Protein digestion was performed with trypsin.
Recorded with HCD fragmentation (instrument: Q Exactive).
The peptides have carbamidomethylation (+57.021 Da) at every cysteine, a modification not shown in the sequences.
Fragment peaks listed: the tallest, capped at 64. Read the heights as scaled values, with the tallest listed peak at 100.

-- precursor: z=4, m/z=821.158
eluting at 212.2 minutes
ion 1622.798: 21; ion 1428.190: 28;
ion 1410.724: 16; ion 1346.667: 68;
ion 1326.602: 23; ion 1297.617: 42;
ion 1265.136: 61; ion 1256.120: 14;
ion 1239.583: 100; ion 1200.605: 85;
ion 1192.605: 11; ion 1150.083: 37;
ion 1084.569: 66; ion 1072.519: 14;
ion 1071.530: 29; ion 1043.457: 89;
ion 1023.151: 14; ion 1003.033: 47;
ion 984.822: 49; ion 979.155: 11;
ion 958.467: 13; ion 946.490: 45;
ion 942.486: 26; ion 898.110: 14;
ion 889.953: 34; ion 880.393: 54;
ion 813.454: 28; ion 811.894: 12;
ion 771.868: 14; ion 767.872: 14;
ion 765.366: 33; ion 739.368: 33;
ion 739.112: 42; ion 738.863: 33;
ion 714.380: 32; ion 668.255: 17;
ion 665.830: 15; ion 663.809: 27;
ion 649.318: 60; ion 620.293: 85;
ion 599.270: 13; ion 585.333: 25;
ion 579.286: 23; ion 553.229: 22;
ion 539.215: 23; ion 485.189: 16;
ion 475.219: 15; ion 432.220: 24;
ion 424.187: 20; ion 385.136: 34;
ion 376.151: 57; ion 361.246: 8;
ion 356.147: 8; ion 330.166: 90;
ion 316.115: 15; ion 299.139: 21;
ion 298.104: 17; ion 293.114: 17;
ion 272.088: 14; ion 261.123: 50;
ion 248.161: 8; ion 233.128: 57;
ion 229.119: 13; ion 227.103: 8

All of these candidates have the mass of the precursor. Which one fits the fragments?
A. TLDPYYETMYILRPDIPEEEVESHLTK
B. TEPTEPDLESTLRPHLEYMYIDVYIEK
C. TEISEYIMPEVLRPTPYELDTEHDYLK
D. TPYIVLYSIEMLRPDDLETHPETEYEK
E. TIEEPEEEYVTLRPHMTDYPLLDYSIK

A, namely TLDPYYETMYILRPDIPEEEVESHLTK. The b and y ion matches total 25 for A, 1 for B, 0 for C, 1 for D and 1 for E.

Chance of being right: 0.99
Annotation: 227.103 (PE internal), 229.119 (LD internal), 233.128 (PY-28 internal), 248.161 (y(2)), 261.123 (PY internal), 293.114 (YE internal), 330.166 (b(3)), 356.147 (PEE internal), 361.246 (y(3)), 376.151 (DPY internal), 424.187 (PYY internal), 485.189 (PEEE internal), 539.215 (DPYY internal), 553.229 (PYYE internal), 585.333 (y(5)), 649.318 (y(11)^2), 714.380 (y(6)), 738.863 (y(24)^4), 739.112 (y(24)^4 isotope), 739.368 (y(24)^4 2nd isotope), 811.894 (y(14)^2), 813.454 (y(7)), 889.953 (y(15)^2), 898.110 (y(22)^3), 942.486 (y(8)), 946.490 (y(16)^2), 984.822 (y(24)^3), 1003.033 (y(17)^2), 1023.151 (y(25)^3), 1071.530 (y(9)), 1084.569 (y(18)^2), 1150.083 (y(19)^2), 1200.605 (y(20)^2), 1256.120 (y(21)-18^2), 1265.136 (y(21)^2), 1297.617 (y(11)), 1346.667 (y(22)^2), 1410.724 (y(12)), 1428.190 (y(23)^2), 1622.798 (y(14))